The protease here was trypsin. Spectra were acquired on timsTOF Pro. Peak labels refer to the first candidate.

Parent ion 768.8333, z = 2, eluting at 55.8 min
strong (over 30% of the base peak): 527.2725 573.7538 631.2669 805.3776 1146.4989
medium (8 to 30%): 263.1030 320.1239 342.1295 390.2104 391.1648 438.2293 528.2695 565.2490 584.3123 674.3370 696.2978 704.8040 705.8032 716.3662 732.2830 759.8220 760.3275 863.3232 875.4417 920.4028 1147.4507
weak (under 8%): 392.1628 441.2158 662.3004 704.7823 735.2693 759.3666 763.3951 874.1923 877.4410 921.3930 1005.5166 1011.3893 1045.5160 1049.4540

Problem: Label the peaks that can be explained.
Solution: y3 (390.2104) | y4 (527.2725) | y5 (674.3370) | y6 (805.3776) | y7 (920.4028) | y8 (1049.4540) | y9 (1146.4989) | y9++ (573.7538) | y10++ (631.2669) | y11++ (704.8040) | b4 (391.1648) | b7 (732.2830) | b8 (863.3232) | b10 (1147.4507) | precursor-H2O++ (759.8220) | FD internal (263.1030) | GFD internal (320.1239) | DPE internal (342.1295) | precursor-H2O++ iso1 (760.3275)

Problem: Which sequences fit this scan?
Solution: AGFDPEDMFHTNR
Assignment confidence: near certain

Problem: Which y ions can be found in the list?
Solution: y3, y4, y5, y6, y7, y8, y9, y10 and y11.